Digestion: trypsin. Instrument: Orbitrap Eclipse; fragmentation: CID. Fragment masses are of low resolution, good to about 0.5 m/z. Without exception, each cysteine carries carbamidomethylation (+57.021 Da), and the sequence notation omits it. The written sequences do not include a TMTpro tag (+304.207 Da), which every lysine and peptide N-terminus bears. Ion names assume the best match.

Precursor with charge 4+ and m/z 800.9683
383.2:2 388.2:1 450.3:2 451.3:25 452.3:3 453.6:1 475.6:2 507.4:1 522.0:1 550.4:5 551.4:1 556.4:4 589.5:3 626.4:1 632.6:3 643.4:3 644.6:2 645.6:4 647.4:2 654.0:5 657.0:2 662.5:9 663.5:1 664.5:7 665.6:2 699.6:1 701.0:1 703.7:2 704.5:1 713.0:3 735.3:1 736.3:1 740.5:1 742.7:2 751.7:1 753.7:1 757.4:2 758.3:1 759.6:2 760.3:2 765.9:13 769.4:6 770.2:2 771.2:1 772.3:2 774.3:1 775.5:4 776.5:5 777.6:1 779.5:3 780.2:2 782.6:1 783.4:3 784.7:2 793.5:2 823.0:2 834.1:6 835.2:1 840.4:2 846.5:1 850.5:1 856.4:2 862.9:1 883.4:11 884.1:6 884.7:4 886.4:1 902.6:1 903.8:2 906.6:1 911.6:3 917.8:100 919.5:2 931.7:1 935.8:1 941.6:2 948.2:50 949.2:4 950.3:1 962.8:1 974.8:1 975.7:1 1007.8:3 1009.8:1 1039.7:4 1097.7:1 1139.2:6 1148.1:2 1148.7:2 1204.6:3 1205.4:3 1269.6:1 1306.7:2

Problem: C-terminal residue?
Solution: Lysine (K)

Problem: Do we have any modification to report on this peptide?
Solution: None.

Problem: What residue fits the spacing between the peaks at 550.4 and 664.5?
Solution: Peak-to-peak difference 114.1; matches asparagine (N), residue mass 114.0.

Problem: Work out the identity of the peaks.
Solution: 451.3 -> y1 +K | 550.4 -> y2 +V | 664.5 -> y3 +N | 793.5 -> y4 +E | 1007.8 -> y6 +TI | 662.5 -> b7++ | 713.0 -> b8++ +T | 834.1 -> b10++ +LE | 883.4 -> b11++ +V | 948.2 -> b12++ +E | 1204.6 -> b17++ | 917.8 -> b20+++ +ENV | 775.5 -> y4-H2O | 776.5 -> y4-NH3 | 452.3 -> y1 M+1 | 551.4 -> y2 M+1 | 665.6 -> y3 M+1 | 777.6 -> y4-NH3 M+1

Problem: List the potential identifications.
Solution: TLTGKTITLEVEPSDTIENVK (prob. 0.99)